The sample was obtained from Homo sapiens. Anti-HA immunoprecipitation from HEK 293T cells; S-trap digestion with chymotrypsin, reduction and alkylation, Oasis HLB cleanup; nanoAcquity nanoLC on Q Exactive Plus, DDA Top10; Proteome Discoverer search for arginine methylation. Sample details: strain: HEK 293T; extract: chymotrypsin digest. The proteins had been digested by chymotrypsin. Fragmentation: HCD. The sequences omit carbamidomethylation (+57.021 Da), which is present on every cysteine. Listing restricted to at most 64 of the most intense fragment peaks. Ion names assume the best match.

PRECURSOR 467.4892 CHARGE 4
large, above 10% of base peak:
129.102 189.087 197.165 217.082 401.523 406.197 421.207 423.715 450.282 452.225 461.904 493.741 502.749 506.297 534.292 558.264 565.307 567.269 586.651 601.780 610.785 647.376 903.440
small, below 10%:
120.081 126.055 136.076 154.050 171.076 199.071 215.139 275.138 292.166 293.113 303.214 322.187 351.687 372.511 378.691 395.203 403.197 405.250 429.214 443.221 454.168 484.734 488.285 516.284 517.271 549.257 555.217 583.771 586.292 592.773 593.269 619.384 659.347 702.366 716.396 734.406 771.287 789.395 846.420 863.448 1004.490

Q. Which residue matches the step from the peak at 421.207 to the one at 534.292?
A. The gap is 113.085, which matches leucine or isoleucine (L/I), residue mass 113.084.

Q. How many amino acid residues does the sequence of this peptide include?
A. Length: 16 residues.

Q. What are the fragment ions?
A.
ion	m/z
imm F	120.081
imm Y	136.076
int SE-CO	189.087
int SE-H2O	199.071
int SE	217.082
b2-NH3	275.138
b2	292.166
int YE	293.113
y2	322.187
y5++	351.687
y6++	395.203
b3-H2O	403.197
int YEL	406.197
b3	421.207
y7++	423.715
y8-H2O++	443.221
y3	450.282
y8++	452.225
y9-H2O++	493.741
y9++	502.749
a4	506.297
b4-H2O	516.284
b4	534.292
y10-H2O++	558.264
y4	565.307
y10++	567.269
y11-H2O++	601.780
y11++	610.785
a5	619.384
b5	647.376
y5	702.366
b6-H2O	716.396
b6	734.406
y6	789.395
y7	846.420
b7	863.448
y8	903.440
y9	1004.490

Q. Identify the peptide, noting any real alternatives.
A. KYELISETGGSHDKRF (99%)

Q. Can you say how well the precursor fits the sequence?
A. From the calculated m/z, 467.4891, an error of +0.3 ppm follows.